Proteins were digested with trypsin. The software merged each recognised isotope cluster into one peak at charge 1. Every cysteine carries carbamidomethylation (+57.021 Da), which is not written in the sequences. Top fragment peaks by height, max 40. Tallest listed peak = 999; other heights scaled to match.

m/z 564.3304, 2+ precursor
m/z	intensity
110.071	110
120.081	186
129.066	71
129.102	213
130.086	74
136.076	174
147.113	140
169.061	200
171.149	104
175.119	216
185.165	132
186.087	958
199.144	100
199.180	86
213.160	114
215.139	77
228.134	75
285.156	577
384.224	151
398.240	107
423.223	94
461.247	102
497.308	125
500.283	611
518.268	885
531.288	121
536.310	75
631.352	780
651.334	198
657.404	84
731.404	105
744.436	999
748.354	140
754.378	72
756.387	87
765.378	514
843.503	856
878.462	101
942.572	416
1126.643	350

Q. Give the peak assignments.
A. int(GA) 129.066; b2-NH3 169.061; int(VV-CO) 171.149; y1 175.119; int(VL-CO) 185.165; b2 186.087; int(VV) 199.144; int(VL) 213.160; int(QV) 228.134; b3 285.156; b4 384.224; y4 461.247; b5 497.308; y5 518.268; y6 631.352; y7 744.436; y8 843.503; y9 942.572

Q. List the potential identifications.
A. GQVVLIGATNR
Confidence: confident, 99%